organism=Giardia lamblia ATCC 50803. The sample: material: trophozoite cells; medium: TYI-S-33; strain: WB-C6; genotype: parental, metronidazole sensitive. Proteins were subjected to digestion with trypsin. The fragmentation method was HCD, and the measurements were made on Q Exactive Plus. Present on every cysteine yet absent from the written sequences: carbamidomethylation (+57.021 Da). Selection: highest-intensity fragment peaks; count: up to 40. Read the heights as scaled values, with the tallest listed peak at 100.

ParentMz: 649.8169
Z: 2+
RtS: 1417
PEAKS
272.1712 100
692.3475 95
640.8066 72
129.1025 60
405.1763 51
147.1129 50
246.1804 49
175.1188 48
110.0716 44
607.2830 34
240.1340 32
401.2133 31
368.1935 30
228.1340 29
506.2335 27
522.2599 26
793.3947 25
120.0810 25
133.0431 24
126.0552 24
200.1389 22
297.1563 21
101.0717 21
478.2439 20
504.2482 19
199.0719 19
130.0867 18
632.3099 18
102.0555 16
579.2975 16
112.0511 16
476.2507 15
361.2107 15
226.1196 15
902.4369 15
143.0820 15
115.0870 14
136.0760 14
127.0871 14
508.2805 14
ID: [-17.0265]-QLGSHTPGHPER
Reliability: 90%
Modifications: cyclisation to pyroglutamate on the N-terminus; Elemental formula: C55H83N19O18; Cleavages seen: 4 of 11; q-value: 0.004; Measured neutral mass: 1297.619 Da; Stretches of unproven order: Q1-H5, P7-H9, P10-E11
Labelled peaks: {"imm. Q": 101.0717, "imm. E": 102.0555, "imm. H": 110.0716, "y1": 175.1188, "y3": 401.2133, "a5": 478.2439, "b5": 506.2335, "b6": 607.2830, "prec-H2O^2": 640.8066, "y6": 692.3475, "y7": 793.3947}